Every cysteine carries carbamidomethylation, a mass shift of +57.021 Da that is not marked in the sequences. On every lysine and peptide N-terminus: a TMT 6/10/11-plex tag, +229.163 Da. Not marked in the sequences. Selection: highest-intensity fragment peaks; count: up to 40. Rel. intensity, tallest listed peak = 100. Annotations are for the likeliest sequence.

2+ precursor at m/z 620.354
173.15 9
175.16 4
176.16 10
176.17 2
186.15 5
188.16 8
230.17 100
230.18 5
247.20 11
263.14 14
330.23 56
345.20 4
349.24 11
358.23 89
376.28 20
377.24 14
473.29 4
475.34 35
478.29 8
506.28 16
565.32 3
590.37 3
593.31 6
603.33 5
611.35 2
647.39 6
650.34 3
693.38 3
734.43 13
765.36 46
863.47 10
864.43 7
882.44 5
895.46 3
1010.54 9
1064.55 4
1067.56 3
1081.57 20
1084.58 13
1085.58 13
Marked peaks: [(376.28, "y1"), (475.34, "y2"), (590.37, "y3"), (647.39, "y4"), (734.43, "y5"), (863.47, "y6"), (377.24, "b1"), (506.28, "b2"), (593.31, "b3"), (650.34, "b4"), (765.36, "b5"), (864.43, "b6"), (349.24, "a1"), (478.29, "a2"), (565.32, "a3"), (611.35, "p-H2O^2"), (230.17, "intact tag")]
Plausible peptides: {"FESGDVK": "confident, 99%"}
From protein: COMM domain containing 4 (Commd4, A0A8I5ZSV2)
Taxon: Rattus norvegicus
Measured neutral mass: 1238.693 Da
Stretches of unproven order: none

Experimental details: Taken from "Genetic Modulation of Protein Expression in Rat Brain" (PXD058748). Sample species: Rattus norvegicus. Sample conditions: material: whole brain. The protease here was trypsin. Fragmentation by HCD; spectra measured on Orbitrap Fusion.